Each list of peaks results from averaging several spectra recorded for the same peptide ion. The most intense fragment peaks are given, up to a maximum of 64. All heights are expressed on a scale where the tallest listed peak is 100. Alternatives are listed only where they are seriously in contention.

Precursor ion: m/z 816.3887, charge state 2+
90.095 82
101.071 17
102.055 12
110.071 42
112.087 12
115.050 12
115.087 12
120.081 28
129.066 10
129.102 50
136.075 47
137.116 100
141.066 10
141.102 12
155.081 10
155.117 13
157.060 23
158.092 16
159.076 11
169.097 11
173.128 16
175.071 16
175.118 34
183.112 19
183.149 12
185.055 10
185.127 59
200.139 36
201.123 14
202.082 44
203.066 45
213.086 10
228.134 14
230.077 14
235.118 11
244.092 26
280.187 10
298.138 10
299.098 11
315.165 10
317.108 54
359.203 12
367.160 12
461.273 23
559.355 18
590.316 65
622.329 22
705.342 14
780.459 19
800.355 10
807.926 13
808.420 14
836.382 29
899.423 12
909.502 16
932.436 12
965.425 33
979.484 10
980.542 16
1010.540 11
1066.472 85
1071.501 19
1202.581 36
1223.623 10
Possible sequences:
* SDNLK[Label:13C(6)15N(2)]TEMDEYIR[Label:13C(6)15N(4)] (near certain, 99%)
Explained intensity: 36% | Bonds covered: 10 of 12 | Protein: PTS system glucose-specific EIICB component (ptsG, P69786) | Location: 463-475
Peak identities:
102.055,immonium E
136.075,immonium Y
175.071,a2
185.055,b2-18
185.127,y1
203.066,b2
299.098,b3-18
317.108,b3
461.273,y3
590.316,y4
705.342,y5
836.382,y6
965.425,y7
1066.472,y8
1202.581,y9

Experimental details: In terms of species, the sample is from Escherichia coli. Fragment ions were generated by HCD.